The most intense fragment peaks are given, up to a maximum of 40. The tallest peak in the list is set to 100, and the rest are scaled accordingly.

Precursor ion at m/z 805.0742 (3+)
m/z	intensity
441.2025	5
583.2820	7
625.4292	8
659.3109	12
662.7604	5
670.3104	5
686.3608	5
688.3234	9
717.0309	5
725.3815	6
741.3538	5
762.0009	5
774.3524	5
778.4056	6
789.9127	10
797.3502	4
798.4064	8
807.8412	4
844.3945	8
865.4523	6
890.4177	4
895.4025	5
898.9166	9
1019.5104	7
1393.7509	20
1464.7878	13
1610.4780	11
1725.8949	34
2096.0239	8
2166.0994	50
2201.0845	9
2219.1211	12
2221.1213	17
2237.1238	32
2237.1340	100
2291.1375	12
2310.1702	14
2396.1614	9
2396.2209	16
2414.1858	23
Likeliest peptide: VLLSVLGNHQGAGFANFPSQQAAS 90%
PTMs: none
Explained intensity: 53%
Backbone bonds with an ion: 7 of 23
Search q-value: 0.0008
Cleavage: one end was not made by the enzyme
Annotated peaks:
583.2820	int PSQQAA
625.4292	b6
670.3104	y7-H2O
688.3234	y7
789.9127	b16^2
1393.7509	b14
1464.7878	b15
1725.8949	b17
2166.0994	b21
2219.1211	b22-H2O
2237.1340	b22
2291.1375	b23-NH3

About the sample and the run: Cleaved with trypsin. Run on timsTOF Pro, fragmented with CID.